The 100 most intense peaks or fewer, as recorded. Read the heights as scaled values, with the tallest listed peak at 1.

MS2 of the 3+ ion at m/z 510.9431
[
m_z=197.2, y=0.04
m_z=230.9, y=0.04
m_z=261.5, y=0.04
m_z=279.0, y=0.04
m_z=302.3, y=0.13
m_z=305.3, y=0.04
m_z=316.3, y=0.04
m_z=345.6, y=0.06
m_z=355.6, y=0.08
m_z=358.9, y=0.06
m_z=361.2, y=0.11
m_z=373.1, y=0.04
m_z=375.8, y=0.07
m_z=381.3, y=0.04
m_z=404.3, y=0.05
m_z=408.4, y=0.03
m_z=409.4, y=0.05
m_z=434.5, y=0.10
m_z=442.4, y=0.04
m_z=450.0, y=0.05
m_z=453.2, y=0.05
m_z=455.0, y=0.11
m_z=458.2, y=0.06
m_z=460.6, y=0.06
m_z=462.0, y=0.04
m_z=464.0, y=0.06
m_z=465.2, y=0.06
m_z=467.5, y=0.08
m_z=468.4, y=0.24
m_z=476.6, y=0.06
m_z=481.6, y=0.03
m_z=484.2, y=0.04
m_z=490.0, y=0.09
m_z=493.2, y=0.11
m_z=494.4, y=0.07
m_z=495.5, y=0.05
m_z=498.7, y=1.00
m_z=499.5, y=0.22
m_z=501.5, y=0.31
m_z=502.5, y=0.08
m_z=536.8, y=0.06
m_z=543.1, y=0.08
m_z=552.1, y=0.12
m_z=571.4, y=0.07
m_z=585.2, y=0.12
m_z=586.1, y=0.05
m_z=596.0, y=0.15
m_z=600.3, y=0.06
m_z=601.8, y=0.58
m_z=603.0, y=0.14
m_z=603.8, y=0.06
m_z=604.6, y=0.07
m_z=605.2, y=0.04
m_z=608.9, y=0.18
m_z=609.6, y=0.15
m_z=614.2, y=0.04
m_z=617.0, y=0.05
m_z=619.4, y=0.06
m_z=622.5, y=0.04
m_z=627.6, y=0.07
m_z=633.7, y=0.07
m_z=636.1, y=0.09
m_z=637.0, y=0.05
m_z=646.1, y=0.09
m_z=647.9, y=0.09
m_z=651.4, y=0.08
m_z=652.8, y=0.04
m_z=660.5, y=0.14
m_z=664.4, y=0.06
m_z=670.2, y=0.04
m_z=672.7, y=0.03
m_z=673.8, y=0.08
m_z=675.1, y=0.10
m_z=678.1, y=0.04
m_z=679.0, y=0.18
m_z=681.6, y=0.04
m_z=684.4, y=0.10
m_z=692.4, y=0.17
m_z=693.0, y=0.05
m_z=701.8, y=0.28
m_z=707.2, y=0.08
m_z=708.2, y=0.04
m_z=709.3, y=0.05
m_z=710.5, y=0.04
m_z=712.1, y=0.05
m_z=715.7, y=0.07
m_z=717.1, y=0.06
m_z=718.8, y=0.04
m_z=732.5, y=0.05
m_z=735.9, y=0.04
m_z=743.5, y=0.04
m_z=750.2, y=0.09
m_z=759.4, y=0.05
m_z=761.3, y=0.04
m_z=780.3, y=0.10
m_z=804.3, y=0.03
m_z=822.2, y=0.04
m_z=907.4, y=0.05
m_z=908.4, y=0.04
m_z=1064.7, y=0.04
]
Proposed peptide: GRFHPGFETLELK (0.80); or other (0.20)
Fragment matches: y5^2 (302.3); b3 (361.2); y6 (732.5)

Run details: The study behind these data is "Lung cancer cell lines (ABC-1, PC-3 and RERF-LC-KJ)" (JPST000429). This one is from Homo sapiens. The digesting enzyme was trypsin. The instrument in this experiment was LTQ Orbitrap; ions were fragmented by CID. Fragment tolerance: 0.5 m/z.